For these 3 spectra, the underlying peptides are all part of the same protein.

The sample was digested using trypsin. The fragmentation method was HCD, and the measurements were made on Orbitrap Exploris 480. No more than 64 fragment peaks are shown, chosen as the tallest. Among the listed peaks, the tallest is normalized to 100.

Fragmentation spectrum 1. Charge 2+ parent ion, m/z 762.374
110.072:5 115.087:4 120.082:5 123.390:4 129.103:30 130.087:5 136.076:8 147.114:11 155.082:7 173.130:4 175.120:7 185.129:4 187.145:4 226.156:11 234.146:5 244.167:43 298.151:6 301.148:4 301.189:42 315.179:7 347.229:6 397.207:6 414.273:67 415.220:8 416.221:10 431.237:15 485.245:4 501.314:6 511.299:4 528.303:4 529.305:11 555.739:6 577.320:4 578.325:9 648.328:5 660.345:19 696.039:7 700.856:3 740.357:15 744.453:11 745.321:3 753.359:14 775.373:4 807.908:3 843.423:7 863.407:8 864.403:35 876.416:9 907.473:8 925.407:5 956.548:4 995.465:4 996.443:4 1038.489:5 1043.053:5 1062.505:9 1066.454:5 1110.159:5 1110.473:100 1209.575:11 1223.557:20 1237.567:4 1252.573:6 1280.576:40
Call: TGRFWTDMDLGPK (0.99)
Explained peaks: 120.082 imm. F | 129.103 y1-H2O | 130.087 y1-NH3 | 147.114 y1 | 155.082 GP internal | 226.156 y2-H2O | 244.167 y2 | 298.151 b3-NH3 | 301.189 y3 | 315.179 b3 | 414.273 y4 | 529.305 y5 | 555.739 b9++ | 648.328 b5 | 660.345 y6 | 753.359 prec-H2O++ | 775.373 y7 | 864.403 b7 | 876.416 y8 | 1062.505 y9 | 1110.473 b9 | 1209.575 y10 | 1223.557 b10 | 1280.576 b11

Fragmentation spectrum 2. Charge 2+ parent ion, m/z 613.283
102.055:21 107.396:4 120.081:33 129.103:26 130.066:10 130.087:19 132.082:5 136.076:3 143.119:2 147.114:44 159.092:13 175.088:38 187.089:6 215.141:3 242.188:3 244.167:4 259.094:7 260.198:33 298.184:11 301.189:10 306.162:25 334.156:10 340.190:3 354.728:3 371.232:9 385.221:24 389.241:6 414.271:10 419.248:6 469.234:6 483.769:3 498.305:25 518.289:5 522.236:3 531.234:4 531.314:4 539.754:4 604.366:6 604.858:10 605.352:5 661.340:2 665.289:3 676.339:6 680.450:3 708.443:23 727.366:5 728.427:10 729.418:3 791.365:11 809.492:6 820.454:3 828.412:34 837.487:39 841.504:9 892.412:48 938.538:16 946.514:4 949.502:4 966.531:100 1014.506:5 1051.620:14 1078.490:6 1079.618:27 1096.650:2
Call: FWTDM[+15.9949]DLGPK (0.99)
Explained peaks: 120.081 imm. F | 129.103 y1-H2O | 130.087 y1-NH3 | 147.114 y1 | 159.092 imm. W | 244.167 y2 | 301.189 y3 | 306.162 a2 | 334.156 b2 | 414.271 y4 | 531.234 y9-NH3++ | 539.754 y9++ | 676.339 y6 | 727.366 y7-CH4SO | 791.365 y7 | 828.412 y8-CH4SO | 892.412 y8 | 1078.490 y9
Apparently also in the isolation window: RLDIPLEEIK (2+), giving 260.198 y2 | 385.221 b3 | 389.241 y3 | 498.305 b4 | 708.443 b6 | 728.427 y6 | 837.487 b7 | 841.504 y7 | 966.531 b8 | 1079.618 b9

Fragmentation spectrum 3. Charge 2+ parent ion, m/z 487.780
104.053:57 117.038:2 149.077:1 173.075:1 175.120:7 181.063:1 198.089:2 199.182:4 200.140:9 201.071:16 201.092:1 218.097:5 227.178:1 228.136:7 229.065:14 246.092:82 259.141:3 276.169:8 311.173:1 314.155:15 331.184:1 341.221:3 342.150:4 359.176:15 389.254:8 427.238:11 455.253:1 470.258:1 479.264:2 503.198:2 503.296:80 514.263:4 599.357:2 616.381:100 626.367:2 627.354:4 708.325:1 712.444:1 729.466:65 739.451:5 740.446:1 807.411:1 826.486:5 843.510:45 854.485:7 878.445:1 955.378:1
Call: MNIINLTR (0.99)
Explained peaks: 104.053 imm. M | 175.120 y1 | 199.182 II-CO internal | 200.140 NI-CO internal | 218.097 a2 | 227.178 II internal | 228.136 NI internal | 229.065 b2-NH3 | 246.092 b2 | 259.141 y2-NH3 | 276.169 y2 | 331.184 a3 | 341.221 NII internal | 342.150 b3-NH3 | 359.176 b3 | 389.254 y3 | 479.264 prec-NH3++ | 503.296 y4 | 599.357 y5-NH3 | 616.381 y5 | 712.444 y6-NH3 | 729.466 y6 | 826.486 y7-NH3 | 843.510 y7

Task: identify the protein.
Heterodisulfide reductase subunit C (C3Y92_00555, A0A4P6HL63, Solidesulfovibrio carbinolicus).

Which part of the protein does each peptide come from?
MNIINLTR (1-8), TGRFWTDMDLGPK (141-153), FWTDMDLGPK (144-153).

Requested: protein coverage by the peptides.
21 of its 186 residues (11%).